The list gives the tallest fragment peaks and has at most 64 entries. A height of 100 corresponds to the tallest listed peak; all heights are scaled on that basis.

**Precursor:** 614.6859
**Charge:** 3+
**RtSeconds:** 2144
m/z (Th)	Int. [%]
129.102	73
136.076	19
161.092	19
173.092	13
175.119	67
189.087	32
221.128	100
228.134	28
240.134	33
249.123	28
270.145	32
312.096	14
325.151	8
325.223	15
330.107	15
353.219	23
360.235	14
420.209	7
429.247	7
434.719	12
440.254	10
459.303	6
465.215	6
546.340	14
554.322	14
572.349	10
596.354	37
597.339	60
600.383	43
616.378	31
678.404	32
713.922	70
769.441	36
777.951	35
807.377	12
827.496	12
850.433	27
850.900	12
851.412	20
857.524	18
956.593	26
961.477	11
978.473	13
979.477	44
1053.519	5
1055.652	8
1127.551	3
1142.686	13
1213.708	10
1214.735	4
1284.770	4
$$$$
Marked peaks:
ion	m/z
y1-H2O	129.102
a2	161.092
b2	189.087
b3-H2O	270.145
int KPV	325.223
y5	600.383
y13²⁺	678.404
y14²⁺	713.922
y15-NH3²⁺	769.441
y15²⁺	777.951
y16²⁺	827.496
y7	857.524
y8	956.593
y9	1055.652
y10	1142.686
y11	1213.708
y12	1284.770
Plausible peptides:
1. TSVQAAAASVVEKPVTRK (0.99)
PTMs: none | Theoretical neutral mass: 1841.0371 Da | Explained intensity: 40% | Backbone bonds with an ion: 11 of 17 | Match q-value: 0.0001 | Source protein: Msx2-interacting protein (Spen, Q62504) | Position in protein: 1844-1861 | Precursor neutral mass: 1841.036 Da | Order not fixed by the main ion series: T1-S2, E12-K13, P14-K18

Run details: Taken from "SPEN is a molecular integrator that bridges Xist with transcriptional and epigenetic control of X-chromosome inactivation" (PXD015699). The origin of the sample is Mus musculus. The sample: material: nuclear extract; extract: GFP-trap immunoprecipitate. Cleaved with trypsin. Instrument: Q Exactive HF-X, HCD.